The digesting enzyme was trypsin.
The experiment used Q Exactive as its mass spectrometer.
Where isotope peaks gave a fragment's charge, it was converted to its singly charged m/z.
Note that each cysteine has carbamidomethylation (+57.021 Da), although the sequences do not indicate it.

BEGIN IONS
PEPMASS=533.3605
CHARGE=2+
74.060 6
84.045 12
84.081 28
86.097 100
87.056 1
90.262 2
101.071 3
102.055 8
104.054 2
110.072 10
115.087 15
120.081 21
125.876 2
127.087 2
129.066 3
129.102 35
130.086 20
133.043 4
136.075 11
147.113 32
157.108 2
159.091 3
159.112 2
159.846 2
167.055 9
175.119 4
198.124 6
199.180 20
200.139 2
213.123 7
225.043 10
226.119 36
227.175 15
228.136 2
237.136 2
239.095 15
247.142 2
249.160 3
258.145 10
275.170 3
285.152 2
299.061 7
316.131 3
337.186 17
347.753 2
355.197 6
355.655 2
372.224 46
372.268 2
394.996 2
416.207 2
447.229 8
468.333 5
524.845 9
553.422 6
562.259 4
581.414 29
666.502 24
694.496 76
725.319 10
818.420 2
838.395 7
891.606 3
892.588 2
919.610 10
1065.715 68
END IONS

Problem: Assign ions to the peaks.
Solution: 147.113 y1, 275.170 y2, 372.224 y3, 468.333 b4, 581.414 b5, 694.496 b6, 347.753 b6(2+), 919.610 b8, 129.102 y1-H2O, 130.086 y1-NH3, 258.145 y2-NH3, 355.197 y3-NH3, 892.588 y8-NH3, 553.422 a5, 666.502 a6, 524.845 precursor-NH3(2+), 1065.715 precursor, 198.124 PQ-CO internal, 199.180 LL-CO internal, 226.119 PQ internal, 227.175 LL internal, 84.045 Q-NH3 immonium, 84.081 K-NH3 immonium, 86.097 L/I immonium, 101.071 Q immonium

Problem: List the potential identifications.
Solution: RVIVLLPQK
Confidence: 99%

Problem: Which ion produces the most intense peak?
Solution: You are looking at L/I immonium at m/z 86.097, which corresponds to the immonium ion of leucine or isoleucine.

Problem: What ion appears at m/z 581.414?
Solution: m/z 581.414 is labelled b5, which refers to the first 5 residues (RVIVL), charge 1+.

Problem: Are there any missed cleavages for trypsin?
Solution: Yes; the enzyme missed 1, after R1.